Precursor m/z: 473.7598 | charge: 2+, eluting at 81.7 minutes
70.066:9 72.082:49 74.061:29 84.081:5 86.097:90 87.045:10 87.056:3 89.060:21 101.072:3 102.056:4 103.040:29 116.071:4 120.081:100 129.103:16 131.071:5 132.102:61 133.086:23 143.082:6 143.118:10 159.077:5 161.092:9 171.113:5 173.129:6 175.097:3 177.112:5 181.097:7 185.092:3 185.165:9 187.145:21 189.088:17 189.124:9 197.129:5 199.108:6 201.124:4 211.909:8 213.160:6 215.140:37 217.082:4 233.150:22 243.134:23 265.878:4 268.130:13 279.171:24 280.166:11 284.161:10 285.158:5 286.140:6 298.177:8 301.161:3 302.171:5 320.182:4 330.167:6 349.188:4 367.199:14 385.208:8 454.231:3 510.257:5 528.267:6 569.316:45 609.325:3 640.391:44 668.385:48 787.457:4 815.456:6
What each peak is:
y1 +L	132.102
y2 +T	233.150
y3 +S	320.182
b2 +LE	243.134
b3 +S	330.167
b5 +PT	528.267
b5-H2O	510.257
b6-H2O	609.325
a2	215.140
a3	302.171
internal-SPT-H2O	268.130
internal-PTV-H2O	280.166
internal-SPT	286.140
internal-PTV	298.177
internal-SPTV	385.208
P immonium	70.066
V immonium	72.082
T immonium	74.061
L/I immonium	86.097
E immonium	102.056
Proposed sequence: LESPTVSTL
Probability correct: 99%
Chemical formula: C41H71N9O16 | Theoretical neutral mass: 945.5019 Da | Mass error: +3.3 ppm | Share of listed intensity explained: 41% | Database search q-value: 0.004 | Protein match: Pyrroline-5-carboxylate reductase 2 (PYCR2, Q96C36) | Protein's organism: Homo sapiens | Residues whose order the peaks leave open: L1-E2, P4-T5

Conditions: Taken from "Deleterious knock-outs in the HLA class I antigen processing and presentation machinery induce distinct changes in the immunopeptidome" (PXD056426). Sample species: Homo sapiens. The sample: strain: HAP1; material: cultured cells; extract: HLA class I immunopeptides (W6/32 immunoprecipitation). Protease digestion: not performed. Mass spectrometer Q Exactive HF, fragmentation HCD.